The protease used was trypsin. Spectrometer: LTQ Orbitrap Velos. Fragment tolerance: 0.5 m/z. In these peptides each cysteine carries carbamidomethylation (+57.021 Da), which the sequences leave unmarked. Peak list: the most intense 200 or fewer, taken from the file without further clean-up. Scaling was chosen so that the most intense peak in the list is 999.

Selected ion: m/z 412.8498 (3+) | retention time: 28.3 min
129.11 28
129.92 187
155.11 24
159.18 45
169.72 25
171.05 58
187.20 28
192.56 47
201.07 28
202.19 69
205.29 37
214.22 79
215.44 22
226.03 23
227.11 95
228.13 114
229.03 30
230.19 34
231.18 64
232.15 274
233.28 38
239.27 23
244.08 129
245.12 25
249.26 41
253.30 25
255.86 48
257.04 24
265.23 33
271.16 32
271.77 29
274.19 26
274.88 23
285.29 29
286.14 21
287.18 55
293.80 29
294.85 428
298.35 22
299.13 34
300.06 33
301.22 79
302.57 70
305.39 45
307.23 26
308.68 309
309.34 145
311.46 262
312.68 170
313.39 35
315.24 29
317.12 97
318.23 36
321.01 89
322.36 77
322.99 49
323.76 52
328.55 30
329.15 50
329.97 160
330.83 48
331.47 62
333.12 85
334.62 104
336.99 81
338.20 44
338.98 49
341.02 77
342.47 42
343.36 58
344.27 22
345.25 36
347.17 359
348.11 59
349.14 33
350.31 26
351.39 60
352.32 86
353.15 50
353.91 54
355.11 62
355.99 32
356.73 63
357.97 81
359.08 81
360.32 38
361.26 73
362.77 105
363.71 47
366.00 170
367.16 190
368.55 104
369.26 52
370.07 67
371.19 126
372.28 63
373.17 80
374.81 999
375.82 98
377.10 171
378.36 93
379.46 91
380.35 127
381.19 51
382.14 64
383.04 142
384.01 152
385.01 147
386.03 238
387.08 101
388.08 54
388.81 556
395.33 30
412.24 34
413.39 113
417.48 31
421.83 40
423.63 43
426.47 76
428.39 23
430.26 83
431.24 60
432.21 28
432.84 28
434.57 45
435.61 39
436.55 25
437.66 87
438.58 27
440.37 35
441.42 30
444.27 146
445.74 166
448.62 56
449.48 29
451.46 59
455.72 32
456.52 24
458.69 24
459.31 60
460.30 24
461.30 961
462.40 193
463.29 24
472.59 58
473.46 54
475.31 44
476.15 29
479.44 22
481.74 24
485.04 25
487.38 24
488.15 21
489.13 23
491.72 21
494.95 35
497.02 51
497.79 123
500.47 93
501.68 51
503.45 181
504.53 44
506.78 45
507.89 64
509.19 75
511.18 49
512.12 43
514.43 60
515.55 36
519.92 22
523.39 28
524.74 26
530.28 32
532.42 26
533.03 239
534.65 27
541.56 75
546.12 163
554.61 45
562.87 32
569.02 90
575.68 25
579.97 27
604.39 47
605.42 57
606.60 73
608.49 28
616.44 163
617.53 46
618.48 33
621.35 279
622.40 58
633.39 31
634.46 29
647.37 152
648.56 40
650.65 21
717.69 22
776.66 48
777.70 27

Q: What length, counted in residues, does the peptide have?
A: 9 residues long.

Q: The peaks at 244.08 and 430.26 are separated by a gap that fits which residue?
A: With a residue mass of 186.08, tryptophan (W) matches the gap of 186.18.

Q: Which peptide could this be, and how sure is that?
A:
#1 SRWWCNDGR 98%

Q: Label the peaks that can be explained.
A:
  232.15 y2
  244.08 b2
  308.68 b4++
  311.46 y5++
  347.17 y3
  388.81 b5++
  430.26 b3
  445.74 b6++
  461.30 y4
  462.40 y4 isotope
  503.45 b7++
  616.44 b4
  617.53 b4 isotope
  621.35 y5
  622.40 y5 isotope

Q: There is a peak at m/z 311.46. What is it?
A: m/z 311.46, ion y5++, the last 5 residues (CNDGR), charge 2+.

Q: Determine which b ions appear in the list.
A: b2, b3, b4, b5, b6 and b7.

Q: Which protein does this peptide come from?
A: Lysozyme C (LYZ, P00698), residues 78 to 86.